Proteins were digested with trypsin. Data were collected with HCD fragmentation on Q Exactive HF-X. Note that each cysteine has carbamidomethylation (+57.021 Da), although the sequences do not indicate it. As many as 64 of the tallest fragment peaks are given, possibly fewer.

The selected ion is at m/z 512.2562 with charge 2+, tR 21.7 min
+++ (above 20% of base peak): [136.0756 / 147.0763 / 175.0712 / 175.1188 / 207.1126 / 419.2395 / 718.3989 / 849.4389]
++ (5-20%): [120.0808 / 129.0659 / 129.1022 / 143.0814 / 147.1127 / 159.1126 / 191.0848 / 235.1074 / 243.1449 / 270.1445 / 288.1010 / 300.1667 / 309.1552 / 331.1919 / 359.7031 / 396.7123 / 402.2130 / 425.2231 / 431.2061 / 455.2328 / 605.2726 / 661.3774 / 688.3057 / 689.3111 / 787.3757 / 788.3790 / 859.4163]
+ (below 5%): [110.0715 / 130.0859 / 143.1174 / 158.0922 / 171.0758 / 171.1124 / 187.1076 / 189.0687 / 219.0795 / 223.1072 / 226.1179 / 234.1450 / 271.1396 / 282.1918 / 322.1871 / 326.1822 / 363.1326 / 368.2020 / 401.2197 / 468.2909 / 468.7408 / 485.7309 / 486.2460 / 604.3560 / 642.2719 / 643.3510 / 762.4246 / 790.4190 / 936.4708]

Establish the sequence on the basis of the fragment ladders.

The precursor at m/z 512.2562, charge 2+, has a neutral mass of 1022.498 Da.

Stepping through the y ions from the C-terminus, beginning from water plus a proton (19.018):
y1 175.1188: +156.1010 = R
y2 322.1871: +147.0683 = F
y3 419.2395: +97.0524 = P
y 661.3774: +242.1379 = a gap consistent with E + L/I, or K + N
y 718.3989: +57.0215 = G
y 849.4389: +131.0400 = M
y 936.4708: +87.0319 = S
Remaining mass between the last y ion and MH+: 87.03 = S

b series, read from the N-terminus, starting from a proton (1.007):
b2 175.0712: +174.0639 = a gap consistent with S + S
b4 363.1326: +188.0614 = a gap consistent with G + M, or S + T
b 605.2726: +242.1400 = a gap consistent with E + L/I, or K + N
Gap from the last b ion to MH+ - H2O: 400.22 = a stretch that the mass alone does not identify

Result: SSMG[gap 242.1400]PFR, incomplete where a mass is shown.

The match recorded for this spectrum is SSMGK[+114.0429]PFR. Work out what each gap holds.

242.1400 Da is K[+114.0429], whose residues add up to 242.138.
Whole peptide: calculated 1022.497 Da, measured 1022.498.

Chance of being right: 0.99
Interpreted peaks:
* 120.0808 = imm(F)
* 147.0763 = a2
* 158.0922 = y1-NH3
* 175.0712 = b2
* 175.1188 = y1
* 189.0687 = internal-MG
* 191.0848 = internal-SM-CO
* 219.0795 = internal-SM
* 288.1010 = b3-H2O
* 300.1667 = internal-GK[+114.0429]
* 322.1871 = y2
* 331.1919 = y4++
* 359.7031 = y5++
* 363.1326 = b4
* 402.2130 = y3-NH3
* 419.2395 = y3
* 425.2231 = y6++
* 431.2061 = internal-MGK[+114.0429]
* 468.7408 = y7++
* 605.2726 = b5
* 661.3774 = y4
* 718.3989 = y5
* 849.4389 = y6
* 936.4708 = y7